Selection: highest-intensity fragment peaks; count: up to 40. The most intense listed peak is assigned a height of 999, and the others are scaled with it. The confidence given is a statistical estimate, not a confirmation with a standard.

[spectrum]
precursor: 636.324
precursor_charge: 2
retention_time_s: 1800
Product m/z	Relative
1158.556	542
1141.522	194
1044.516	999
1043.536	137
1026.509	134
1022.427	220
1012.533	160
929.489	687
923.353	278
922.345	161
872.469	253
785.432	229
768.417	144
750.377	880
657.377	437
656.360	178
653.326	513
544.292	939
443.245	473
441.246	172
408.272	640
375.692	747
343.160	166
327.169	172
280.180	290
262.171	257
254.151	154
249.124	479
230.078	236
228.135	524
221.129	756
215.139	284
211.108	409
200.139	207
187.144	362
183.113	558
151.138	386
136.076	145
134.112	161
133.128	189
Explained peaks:
151.138	y1 +K(+4)
280.180	y2 +E
443.245	y3 +Y
544.292	y4 +T
657.377	y5 +I
785.432	y6 +Q
872.469	y7 +S
929.489	y8 +G
1044.516	y9 +D
1158.556	y10 +N
228.135	b2 +LN
343.160	b3 +D
133.128	y1-H2O
134.112	y1-NH3
262.171	y2-H2O
1026.509	y9-H2O
1141.522	y10-NH3
211.108	b2-NH3
200.139	a2
187.144	IT-CO internal
215.139	IT internal
230.078	ND internal
136.076	Y immonium
Best match: LNDGSQITYEK(+4)
Match confidence: almost certain
Other candidates: none
Modifications: a SILAC label on K11; Chemical formula: C54H82[2H]4N14O21; Intensity explained: 57%; Bond coverage: 10 of 10; Measured neutral mass: 1270.633 Da

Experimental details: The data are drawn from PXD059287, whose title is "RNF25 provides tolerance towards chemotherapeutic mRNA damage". Origin (species): Homo sapiens. Conditions of this sample: strain: HAP1; material: cells; dose: 5 µM; time: 4 hours; extract: diGly (ubiquitin remnant) peptide enrichment. The protease used was trypsin. The fragmentation method was HCD, and the measurements were made on Q Exactive Plus.